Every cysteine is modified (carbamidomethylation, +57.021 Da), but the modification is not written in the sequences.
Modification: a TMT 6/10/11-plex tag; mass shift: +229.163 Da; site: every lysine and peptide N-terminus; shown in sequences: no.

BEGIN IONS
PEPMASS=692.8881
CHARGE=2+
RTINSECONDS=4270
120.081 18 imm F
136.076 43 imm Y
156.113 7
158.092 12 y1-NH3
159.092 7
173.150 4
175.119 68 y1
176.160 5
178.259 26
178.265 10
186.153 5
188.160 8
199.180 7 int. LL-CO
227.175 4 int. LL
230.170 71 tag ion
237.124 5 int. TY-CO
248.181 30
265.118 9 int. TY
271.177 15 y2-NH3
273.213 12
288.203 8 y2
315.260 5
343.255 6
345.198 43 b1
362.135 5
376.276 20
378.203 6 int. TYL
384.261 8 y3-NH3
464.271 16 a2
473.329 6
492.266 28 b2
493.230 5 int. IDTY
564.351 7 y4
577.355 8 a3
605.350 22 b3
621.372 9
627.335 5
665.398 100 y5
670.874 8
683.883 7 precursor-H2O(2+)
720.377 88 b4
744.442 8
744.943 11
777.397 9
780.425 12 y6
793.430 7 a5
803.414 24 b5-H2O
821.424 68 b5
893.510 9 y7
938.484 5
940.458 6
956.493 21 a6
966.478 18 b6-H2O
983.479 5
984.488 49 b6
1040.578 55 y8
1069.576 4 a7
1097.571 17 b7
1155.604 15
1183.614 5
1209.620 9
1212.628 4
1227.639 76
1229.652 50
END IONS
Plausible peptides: {"DFIDTYLLR": "secure, 99%"}
Chemical formula: C62[13C]4H102N13[15N]O18 | Calculated monoisotopic mass: 1383.7601 Da | Matched intensity: 70% | Backbone bonds with an ion: 8 of 8 | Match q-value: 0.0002 | Neutral mass: 1383.762 Da | Residues whose order the peaks leave open: none

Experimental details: Origin (species): Cricetulus griseus. Protease: trypsin. How were the spectra acquired? On Orbitrap Fusion Lumos, using HCD.